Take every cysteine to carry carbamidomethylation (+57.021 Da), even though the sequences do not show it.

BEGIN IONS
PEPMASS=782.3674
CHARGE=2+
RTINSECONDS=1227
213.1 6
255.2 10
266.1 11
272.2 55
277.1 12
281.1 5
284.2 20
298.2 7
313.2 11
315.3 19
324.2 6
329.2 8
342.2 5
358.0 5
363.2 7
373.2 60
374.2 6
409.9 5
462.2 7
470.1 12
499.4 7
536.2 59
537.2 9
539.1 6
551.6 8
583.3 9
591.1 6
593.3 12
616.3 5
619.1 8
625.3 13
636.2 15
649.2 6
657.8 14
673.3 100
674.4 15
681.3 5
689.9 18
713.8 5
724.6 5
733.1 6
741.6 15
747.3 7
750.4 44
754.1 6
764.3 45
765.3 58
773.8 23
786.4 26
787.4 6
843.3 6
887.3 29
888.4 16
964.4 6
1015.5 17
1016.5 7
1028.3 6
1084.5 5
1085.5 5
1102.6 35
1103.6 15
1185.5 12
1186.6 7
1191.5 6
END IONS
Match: GQEM[Oxidation]SQTIHYTPR
Estimated probability: 0.99
Alternatives: n/a
Mods: oxidation on M4
Chemical formula: C65H102N20O23S
Monoisotopic mass: 1562.7147 Da
Precursor error: +3.5 ppm
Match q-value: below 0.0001
Observed mass: 1562.720 Da
Residues whose order the peaks leave open: P12-R13
Fragment ions: 255.2: y2-NH3, 272.2: y2, 298.2: b3-NH3, 373.2: y3, 374.2: y3 13C, 462.2: b4, 536.2: y4, 537.2: y4 13C, 616.3: y10-H2O^2+, 625.3: y10^2+, 649.2: a6, 673.3: y5, 674.4: y5 13C, 689.9: y11^2+, 754.1: y12^2+, 786.4: y6, 787.4: y6 13C, 887.3: y7, 888.4: y7 13C, 1015.5: y8, 1016.5: y8 13C, 1028.3: b9, 1084.5: y9-H2O, 1085.5: y9-NH3, 1102.6: y9, 1103.6: y9 13C, 1191.5: b10

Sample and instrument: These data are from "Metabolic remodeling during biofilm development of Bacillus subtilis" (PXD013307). The sample was taken from Bacillus subtilis subsp. subtilis NCIB 3610 = ATCC 6051 = DSM 10. Experimental condition: strain: NCIB 3610; material: pellicle biofilm cells; time: 32 h. The proteins had been digested by trypsin. Ions fragmented via HCD. MS2 resolution: low (0.5 m/z tolerance).